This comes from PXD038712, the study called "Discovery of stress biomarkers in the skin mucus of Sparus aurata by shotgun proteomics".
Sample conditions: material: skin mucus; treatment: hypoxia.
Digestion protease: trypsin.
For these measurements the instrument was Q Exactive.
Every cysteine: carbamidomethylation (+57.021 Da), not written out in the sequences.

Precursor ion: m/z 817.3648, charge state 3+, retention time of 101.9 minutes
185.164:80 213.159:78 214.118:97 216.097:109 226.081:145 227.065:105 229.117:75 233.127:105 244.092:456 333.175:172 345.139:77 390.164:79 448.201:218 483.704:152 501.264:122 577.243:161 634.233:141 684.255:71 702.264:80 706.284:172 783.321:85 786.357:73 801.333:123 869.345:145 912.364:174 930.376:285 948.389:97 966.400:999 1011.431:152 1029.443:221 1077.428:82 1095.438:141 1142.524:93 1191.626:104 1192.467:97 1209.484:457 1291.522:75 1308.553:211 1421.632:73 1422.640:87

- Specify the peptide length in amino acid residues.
  It contains 23 residues.

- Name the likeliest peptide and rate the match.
  DQTGGGEGVEVLVNEPYEEDGEK (0.99)

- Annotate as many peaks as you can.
  333.175: y3 | 448.201: y4 | 577.243: y5 | 706.284: y6 | 869.345: y7 | 966.400: y8 | 483.704: y8 2+ | 1095.438: y9 | 1209.484: y10 | 1308.553: y11 | 1421.632: y12 | 244.092: b2 | 345.139: b3 | 702.264: b8 | 801.333: b9 | 930.376: b10 | 1029.443: b11 | 1142.524: b12 | 948.389: y8-H2O | 1077.428: y9-H2O | 1192.467: y10-NH3 | 1291.522: y11-NH3 | 226.081: b2-H2O | 227.065: b2-NH3 | 684.255: b8-H2O | 783.321: b9-H2O | 912.364: b10-H2O | 1011.431: b11-H2O | 216.097: a2 | 185.164: int VL-CO | 213.159: int VL | 214.118: int VN | 229.117: int VE | 390.164: int EPY | 634.233: int PYEED | 1422.640: y12 isotope

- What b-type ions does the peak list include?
  b2, b3, b8, b9, b10, b11 and b12.

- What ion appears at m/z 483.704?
  m/z 483.704 is y8 2+: the last 8 residues (PYEEDGEK), charge 2+.

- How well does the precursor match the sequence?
  Error -1.8 ppm vs. calculated m/z 817.3662.

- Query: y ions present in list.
  y3, y4, y5, y6, y7, y8, y9, y10, y11 and y12.